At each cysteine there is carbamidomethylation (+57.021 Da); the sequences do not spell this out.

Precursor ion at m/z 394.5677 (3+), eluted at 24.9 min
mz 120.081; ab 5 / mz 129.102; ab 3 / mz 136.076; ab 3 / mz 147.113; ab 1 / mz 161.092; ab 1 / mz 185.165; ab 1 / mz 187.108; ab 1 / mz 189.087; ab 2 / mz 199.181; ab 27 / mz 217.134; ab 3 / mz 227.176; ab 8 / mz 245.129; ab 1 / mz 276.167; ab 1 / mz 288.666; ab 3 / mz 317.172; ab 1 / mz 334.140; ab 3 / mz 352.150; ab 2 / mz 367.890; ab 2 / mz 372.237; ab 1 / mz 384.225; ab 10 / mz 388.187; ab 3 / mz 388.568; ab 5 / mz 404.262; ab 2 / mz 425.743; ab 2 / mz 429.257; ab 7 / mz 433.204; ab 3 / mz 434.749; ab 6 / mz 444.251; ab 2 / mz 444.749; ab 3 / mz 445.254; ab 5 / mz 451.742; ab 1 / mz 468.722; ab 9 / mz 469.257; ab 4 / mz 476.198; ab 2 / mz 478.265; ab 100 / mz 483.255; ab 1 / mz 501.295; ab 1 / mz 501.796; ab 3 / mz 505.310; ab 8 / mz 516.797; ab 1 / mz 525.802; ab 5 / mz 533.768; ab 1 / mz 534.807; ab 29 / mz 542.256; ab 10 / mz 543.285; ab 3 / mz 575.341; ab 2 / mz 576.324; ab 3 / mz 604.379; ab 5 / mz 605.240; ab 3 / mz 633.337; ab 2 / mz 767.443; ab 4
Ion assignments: 136.076 is immonium Y | 161.092 is int. ST-CO | 189.087 is int. ST | 199.181 is a2 | 227.176 is b2 | 276.167 is y2 | 334.140 is int. STY-H2O | 352.150 is int. STY | 384.225 is y6++ | 388.568 is precursor-H2O+++ | 404.262 is y3 | 425.743 is y7-H2O++ | 434.749 is y7++ | 445.254 is b8-NH3++ | 469.257 is y8-H2O++ | 478.265 is y8++ | 505.310 is y4 | 525.802 is y9-H2O++ | 534.807 is y9++ | 604.379 is y5 | 767.443 is y6
Peptide call: LLSTYVTKTR (high, 99%)
Neutral mass: 1180.681 Da

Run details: Conditions of this sample: run type: standard. Method used for fragmentation: HCD. The sample consists of synthetic peptides.